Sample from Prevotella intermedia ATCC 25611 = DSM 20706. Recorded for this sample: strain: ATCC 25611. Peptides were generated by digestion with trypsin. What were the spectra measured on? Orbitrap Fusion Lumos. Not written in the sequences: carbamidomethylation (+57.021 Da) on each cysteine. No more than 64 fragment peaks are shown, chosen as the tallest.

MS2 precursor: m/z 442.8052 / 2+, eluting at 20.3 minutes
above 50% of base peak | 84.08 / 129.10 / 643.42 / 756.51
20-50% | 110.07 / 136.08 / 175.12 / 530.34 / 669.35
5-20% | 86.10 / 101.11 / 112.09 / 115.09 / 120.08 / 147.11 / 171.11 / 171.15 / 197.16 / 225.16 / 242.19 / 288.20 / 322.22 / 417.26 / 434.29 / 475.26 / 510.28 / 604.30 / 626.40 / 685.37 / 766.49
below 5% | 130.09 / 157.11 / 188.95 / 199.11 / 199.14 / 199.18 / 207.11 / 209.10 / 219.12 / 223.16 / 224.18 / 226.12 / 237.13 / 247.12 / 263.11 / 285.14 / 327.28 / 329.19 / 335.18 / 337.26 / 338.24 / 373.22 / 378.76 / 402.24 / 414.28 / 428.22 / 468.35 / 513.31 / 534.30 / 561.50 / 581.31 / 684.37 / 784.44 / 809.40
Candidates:
1. KLLLNKR (99%)
Chemical formula: C40H77N13O9
Precursor mass error: -1.0 ppm
Source protein: SsrA-binding protein (smpB, A0A0H5B7W1)
Taxon: Prevotella intermedia
Interpreted peaks:
imm K-NH3	84.08
imm L/I	86.10
a1	101.11
imm R-NH3	112.09
y1-H2O	157.11
y1	175.12
b2-H2O	224.18
b2-NH3	225.16
b2	242.19
y5++	322.22
a3	327.28
b3-H2O	337.26
b3-NH3	338.24
y6++	378.76
y3	417.26
precursor-NH3++	434.29
b4	468.35
y4-NH3	513.31
y4	530.34
y5-NH3	626.40
y5	643.42
y6	756.51